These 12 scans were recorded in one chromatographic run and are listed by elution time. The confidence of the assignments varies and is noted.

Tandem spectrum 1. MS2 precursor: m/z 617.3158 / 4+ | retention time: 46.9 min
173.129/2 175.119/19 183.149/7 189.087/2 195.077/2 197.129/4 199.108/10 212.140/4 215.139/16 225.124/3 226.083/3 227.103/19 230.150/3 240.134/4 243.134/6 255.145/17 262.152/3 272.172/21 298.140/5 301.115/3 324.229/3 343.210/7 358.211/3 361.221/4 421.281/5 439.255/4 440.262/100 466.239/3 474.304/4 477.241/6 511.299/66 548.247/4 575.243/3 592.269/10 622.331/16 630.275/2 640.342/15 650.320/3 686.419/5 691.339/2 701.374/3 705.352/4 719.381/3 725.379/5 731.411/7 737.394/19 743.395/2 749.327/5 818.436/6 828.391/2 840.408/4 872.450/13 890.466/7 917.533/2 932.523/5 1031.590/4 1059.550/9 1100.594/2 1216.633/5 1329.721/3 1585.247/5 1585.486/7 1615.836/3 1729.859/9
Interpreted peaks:
175.119: y1
199.108: PE-CO internal
215.139: a2
225.124: b2-H2O
227.103: PE internal
240.134: APA internal
243.134: b2
255.145: y2-NH3
272.172: y2
298.140: PEA internal
301.115: GEN internal
324.229: PIL internal
343.210: y3
439.255: PILD internal
440.262: y4
511.299: y5
622.331: y6-H2O
640.342: y6
719.381: y7-H2O
725.379: b6-H2O
737.394: y7
743.395: b6
872.450: b7-H2O
890.466: b7
1100.594: b9
1615.836: b14
1729.859: b15
Assignment: EIEKDKFPILDTGENPEAPAPR - 99%
Modifications: none
Molecular formula: C109H172N28O37
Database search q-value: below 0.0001
Observed mass: 2465.234 Da
Order not fixed by the main ion series: E1-I2, E3-K6, P8-I9, L10-E14
Probably co-isolated: TKQYEIC(+57.02)C(+57.02)QFKEYVDNTSR, 4+, precursor 618.04. Ions: b2 230.150, y2 262.152, b3 358.211, y4 477.241, y5 592.269, b5 650.320, y6 691.339

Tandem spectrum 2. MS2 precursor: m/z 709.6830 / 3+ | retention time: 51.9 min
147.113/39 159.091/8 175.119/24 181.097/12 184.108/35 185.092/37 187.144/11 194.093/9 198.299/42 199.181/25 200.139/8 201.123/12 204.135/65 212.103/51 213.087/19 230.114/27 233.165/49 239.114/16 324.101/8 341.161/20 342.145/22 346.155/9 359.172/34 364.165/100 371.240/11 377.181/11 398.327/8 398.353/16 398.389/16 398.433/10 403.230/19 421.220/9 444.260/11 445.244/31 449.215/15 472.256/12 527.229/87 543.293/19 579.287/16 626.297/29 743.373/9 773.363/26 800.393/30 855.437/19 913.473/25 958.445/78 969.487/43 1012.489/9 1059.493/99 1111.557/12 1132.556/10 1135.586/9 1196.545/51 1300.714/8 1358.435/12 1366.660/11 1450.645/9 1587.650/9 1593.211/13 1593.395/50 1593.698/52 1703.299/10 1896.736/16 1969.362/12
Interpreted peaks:
147.113: y1
204.135: y2
212.103: b2-H2O
213.087: b2-NH3
230.114: b2
239.114: HT internal
324.101: YC(+57.02) internal
346.155: y3-H2O
359.172: b3-H2O
364.165: y3
377.181: b3
472.256: b4-H2O
527.229: y4
543.293: b5-H2O
626.297: y5
743.373: b7-H2O
773.363: y6
800.393: b8-H2O
913.473: b9-H2O
958.445: y8
1059.493: y9
1196.545: y10
1366.660: y12
Assignment: QTFIAAEGLHTGQFVYC(+57.02)GK - 99%
Modifications: carbamidomethylation on C17
Molecular formula: C96H143N25O28S
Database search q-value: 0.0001
Protein match: Large ribosomal subunit protein uL2 (G4LY29)
Protein positions: 74-92
Observed mass: 2126.027 Da
Order not fixed by the main ion series: Q1-T2, I4-E7, G8-L9, G12-Q13

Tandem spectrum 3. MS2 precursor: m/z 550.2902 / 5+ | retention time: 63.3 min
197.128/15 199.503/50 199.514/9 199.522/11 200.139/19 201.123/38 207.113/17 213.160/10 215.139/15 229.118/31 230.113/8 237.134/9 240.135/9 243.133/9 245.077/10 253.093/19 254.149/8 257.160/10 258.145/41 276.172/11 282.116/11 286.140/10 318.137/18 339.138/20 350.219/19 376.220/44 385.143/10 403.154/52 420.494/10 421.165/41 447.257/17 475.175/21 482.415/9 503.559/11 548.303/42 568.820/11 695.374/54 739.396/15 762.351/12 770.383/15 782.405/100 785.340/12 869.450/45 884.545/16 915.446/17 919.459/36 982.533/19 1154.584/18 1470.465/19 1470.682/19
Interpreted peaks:
213.160: b2
257.160: y2-H2O
258.145: y2-NH3
286.140: VEG internal
350.219: b3
376.220: y3
447.257: y4
548.303: y5
695.374: y6
782.405: y7
869.450: b7
919.459: y8
982.533: b8
Assignment: VIHDKFEIVEGLM(+15.99)TTVHSFTATQK - 90%
Modifications: oxidation on M13
Molecular formula: C123H195N31O38S
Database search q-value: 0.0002
Observed mass: 2746.415 Da
Order not fixed by the main ion series: V1-I2, D4-E7, V9-V16, T22-K24

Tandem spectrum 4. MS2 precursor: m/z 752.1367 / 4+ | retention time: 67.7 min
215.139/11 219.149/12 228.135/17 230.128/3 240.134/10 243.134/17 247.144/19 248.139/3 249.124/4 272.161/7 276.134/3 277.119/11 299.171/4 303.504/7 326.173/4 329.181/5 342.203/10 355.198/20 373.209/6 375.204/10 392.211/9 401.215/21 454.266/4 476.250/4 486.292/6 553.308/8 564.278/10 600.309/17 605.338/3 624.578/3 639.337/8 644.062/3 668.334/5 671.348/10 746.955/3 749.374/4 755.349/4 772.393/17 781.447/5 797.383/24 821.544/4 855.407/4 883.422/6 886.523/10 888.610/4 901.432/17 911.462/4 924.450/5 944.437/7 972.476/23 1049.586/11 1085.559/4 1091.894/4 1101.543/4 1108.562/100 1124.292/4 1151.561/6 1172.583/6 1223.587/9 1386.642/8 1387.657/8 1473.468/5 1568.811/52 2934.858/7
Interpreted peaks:
272.161: b3
299.171: QGI internal
329.181: TVQ internal
355.198: b4-H2O
373.209: b4
375.204: VQF internal
454.266: b5-H2O
476.250: TVQF internal
553.308: y4
668.334: y5
749.374: y12-NH3++
797.383: y6
1108.562: y9
1223.587: y10
1386.642: y11
1387.657: y11 13C
Assignment: SALTVQFVQGIFAEKYDPTIEDSYRK - 90%
Modifications: none
Molecular formula: C137H209N33O43
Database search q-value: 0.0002
Protein match: small monomeric GTPase (G4VFV4)
Protein positions: 17-42
Observed mass: 3004.518 Da
Order not fixed by the main ion series: S1-L3, V5-K15, P18-I20, S23-K26

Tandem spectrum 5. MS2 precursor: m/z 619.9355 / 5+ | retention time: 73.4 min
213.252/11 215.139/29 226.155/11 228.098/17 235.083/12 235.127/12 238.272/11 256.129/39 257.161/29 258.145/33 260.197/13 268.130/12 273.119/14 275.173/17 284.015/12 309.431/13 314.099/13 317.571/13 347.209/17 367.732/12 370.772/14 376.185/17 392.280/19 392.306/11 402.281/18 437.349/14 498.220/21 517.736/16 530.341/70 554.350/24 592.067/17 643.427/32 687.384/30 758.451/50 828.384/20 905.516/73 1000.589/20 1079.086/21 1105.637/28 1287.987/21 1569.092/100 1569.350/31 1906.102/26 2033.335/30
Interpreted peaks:
256.129: PAS internal
257.161: y4-NH3++
258.145: GVT internal
347.209: b3
376.185: LFD internal
402.281: y3
530.341: y4
643.427: y5
758.451: y6
905.516: y7
1000.589: y8-H2O
1105.637: y9
Assignment: AKFASYLEQHYGVTINPASLFDIQVKR - 90%
Modifications: none
Molecular formula: C143H219N37O40
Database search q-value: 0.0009
Protein match: Alpha-1,4 glucan phosphorylase (A0A3Q0KNL7)
Protein positions: 539-565
Observed mass: 3094.641 Da
Order not fixed by the main ion series: A1-F3, A4-A18, S19-L20, V25-R27

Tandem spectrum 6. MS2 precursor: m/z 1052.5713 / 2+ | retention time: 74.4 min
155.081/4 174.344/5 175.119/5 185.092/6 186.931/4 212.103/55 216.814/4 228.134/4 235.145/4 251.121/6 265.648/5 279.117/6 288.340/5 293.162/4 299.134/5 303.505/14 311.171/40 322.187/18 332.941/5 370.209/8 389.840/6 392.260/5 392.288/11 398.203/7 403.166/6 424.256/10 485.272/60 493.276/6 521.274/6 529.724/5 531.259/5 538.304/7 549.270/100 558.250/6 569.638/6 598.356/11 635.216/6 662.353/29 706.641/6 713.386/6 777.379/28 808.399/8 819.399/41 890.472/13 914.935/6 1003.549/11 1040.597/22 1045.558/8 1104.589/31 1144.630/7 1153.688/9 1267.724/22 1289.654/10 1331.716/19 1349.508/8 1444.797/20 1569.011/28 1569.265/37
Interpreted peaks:
235.145: a2
299.134: SPN internal
311.171: PNV internal
398.203: SPNV internal
403.166: PGM(+15.99)T internal
424.256: PNVL internal
485.272: y5-CH4SO
493.276: y9-H2O++
531.259: y5-H2O
549.270: y5
598.356: y6-CH4SO
662.353: y6
713.386: y7-CH4SO
777.379: y7
890.472: y8
1003.549: y9
1040.597: y10-CH4SO
1104.589: y10
1267.724: y12-CH4SO
1331.716: y12
1444.797: y13
Assignment: VYSPNVLNLTLIDLPGM(+15.99)TK - 90%
Modifications: oxidation on M17
Molecular formula: C95H158N22O29S
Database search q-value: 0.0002
Observed mass: 2103.128 Da
Order not fixed by the main ion series: V1-V6, N8-L9, P15-K19

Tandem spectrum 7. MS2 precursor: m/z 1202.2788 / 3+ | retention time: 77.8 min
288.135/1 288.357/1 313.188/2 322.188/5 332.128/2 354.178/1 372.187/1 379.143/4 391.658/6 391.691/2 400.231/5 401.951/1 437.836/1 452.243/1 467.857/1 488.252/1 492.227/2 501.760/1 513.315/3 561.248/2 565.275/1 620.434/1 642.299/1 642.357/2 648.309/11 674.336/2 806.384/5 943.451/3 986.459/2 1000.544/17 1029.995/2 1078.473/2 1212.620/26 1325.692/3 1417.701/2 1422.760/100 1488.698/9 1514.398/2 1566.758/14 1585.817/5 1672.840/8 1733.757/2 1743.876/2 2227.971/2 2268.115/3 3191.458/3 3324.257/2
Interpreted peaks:
313.188: PSK internal
332.128: EAM internal
379.143: b3
400.231: y4
492.227: b4
513.315: y5
561.248: b5-H2O
642.357: y6
674.336: b6-H2O
806.384: b7
1000.544: y10
1212.620: y12
1325.692: y13
1417.701: b13
1422.760: y14
1585.817: y15
1672.840: y16
1743.876: y17
Assignment: AC(+57.02)FISLNPSKVEAMEALASYPLPDGSTLEIGPAR - 90%
Modifications: carbamidomethylation on C2
Molecular formula: C159H254N40O51S2
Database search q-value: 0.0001
Protein match: Actin, putative (G4LW08)
Protein positions: 221-254
Observed mass: 3603.815 Da
Order not fixed by the main ion series: A1-F3, S5-N7, P8-A13, M14-L17, P23-D24, G25-L28, G31-R34

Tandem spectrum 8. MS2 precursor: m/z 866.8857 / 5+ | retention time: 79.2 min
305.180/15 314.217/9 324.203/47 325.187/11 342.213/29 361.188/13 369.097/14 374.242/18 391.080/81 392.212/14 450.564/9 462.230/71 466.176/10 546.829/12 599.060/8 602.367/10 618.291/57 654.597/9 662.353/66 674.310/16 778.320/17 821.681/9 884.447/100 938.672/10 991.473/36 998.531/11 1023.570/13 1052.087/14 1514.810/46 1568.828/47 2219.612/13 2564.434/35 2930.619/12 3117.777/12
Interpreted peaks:
314.217: a3
324.203: b3-H2O
325.187: b3-NH3
342.213: b3
361.188: NVF internal
374.242: FII internal
462.230: y4
602.367: b5
674.310: y6
884.447: y8
1514.810: y13
Assignment: KNVFIIGATNRPDIIDGAILRPGRLDQLIYIPLPDEASR - 60%
Observed mass: 4329.392 Da

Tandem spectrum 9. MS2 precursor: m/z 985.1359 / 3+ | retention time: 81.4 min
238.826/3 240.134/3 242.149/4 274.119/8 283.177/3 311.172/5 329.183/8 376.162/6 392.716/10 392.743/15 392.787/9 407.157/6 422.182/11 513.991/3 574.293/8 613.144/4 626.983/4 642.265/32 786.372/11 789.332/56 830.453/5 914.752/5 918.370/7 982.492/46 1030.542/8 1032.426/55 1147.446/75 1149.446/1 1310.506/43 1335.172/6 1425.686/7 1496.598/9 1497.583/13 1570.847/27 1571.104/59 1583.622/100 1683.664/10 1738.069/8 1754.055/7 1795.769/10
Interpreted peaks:
242.149: b3
274.119: SW internal
311.172: b4-H2O
329.183: b4
376.162: NNF internal
422.182: y3
642.265: y5
789.332: y6
918.370: y7
1030.542: b10
1032.426: y8
1147.446: y9
1310.506: y10
1496.598: y11
1583.622: y12
1795.769: y14
Assignment: AGISLNNNFVKLVSWYDNEFGYSC(+57.02)R - 99%
Modifications: carbamidomethylation on C24
Molecular formula: C133H193N35O40S
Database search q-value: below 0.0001
Protein match: Glyceraldehyde-3-phosphate dehydrogenase (P20287)
Protein positions: 300-324
Observed mass: 2952.386 Da
Order not fixed by the main ion series: A1-I3, L5-V10, L12-V13, G21-Y22, S23-R25

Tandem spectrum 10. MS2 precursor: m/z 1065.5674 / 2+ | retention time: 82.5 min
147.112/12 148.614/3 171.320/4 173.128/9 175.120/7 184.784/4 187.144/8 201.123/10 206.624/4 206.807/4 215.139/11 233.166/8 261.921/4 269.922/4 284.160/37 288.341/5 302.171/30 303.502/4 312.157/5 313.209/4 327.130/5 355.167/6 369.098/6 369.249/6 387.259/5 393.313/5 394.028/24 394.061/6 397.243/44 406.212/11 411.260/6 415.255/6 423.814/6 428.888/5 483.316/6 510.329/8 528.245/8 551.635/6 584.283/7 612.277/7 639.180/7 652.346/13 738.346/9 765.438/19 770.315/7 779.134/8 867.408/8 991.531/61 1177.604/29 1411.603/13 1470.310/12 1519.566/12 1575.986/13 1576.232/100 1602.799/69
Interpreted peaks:
147.112: y1
173.128: a2
187.144: TL-CO internal
201.123: b2
215.139: TL internal
284.160: b3-H2O
302.171: b3
327.130: PGDG internal
387.259: a4
397.243: b4-H2O
406.212: y3
415.255: b4
510.329: b5-H2O
612.277: PGDGVW internal
652.346: y5
765.438: y6
991.531: y8
1177.604: y9
1602.799: y14
Assignment: TVTLLPGDGVWPELFVC(+57.02)VK - 99%
Modifications: carbamidomethylation on C17
Molecular formula: C100H156N22O27S
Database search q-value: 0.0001
Protein match: Isocitrate dehydrogenase [NAD] subunit, mitochondrial (A0A3Q0KCX7)
Protein positions: 40-58
Observed mass: 2129.120 Da
Order not fixed by the main ion series: T1-V2, P6-V10, P12-E13, F15-V16, C17-V18

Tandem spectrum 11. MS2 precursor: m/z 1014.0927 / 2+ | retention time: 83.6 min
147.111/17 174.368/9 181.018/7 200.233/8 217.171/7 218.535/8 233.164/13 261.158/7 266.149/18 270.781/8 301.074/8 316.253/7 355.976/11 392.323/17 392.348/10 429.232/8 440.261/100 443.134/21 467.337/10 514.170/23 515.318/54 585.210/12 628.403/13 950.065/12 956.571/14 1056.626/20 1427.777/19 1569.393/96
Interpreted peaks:
147.111: y1
233.164: a2
261.158: b2
429.232: TLVD internal
515.318: y5
628.403: y6
1056.626: y10
Assignment: IFSPSVLNLTLVDLPGITK - 90%
Modifications: none
Molecular formula: C95H159N21O27
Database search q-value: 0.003
Protein match: dynamin GTPase (G4V9Q0)
Protein positions: 132-150
Observed mass: 2026.171 Da
Order not fixed by the main ion series: I1-F2, S3-L9, T10-D13, P15-T18

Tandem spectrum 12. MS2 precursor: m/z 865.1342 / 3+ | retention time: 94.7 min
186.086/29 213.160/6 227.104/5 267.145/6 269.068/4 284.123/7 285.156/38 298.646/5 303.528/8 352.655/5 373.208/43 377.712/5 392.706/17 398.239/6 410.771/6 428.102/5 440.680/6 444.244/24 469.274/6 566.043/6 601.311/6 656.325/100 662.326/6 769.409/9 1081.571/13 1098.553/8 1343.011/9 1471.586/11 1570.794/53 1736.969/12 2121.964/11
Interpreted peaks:
186.086: b2
213.160: VL internal
227.104: PE internal
267.145: b3-H2O
284.123: PDA internal
285.156: b3
373.208: y3
398.239: b4
444.244: y4
469.274: b5
656.325: y6
769.409: y7
1098.553: y10
Assignment: NAVLAIFTIYKNFESLIPDAPEK - 90%
Modifications: none
Molecular formula: C122H189N27O35
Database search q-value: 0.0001
Protein match: Coatomer subunit beta (A0A3Q0KKR9)
Protein positions: 153-175
Observed mass: 2592.381 Da
Order not fixed by the main ion series: N1-A2, I6-F13, E14-L16, P18-D19, P21-K23

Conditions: Material from Schistosoma mansoni was analysed. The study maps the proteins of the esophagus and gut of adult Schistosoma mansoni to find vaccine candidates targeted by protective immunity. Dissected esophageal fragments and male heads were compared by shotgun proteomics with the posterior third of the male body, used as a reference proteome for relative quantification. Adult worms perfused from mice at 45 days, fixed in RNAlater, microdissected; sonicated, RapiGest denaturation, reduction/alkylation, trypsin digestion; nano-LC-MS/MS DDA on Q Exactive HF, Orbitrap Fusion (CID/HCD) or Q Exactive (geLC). Sample details: material: esophageal fragment; time: adult, 45 days after mouse infection. Proteins were proteolysed with trypsin.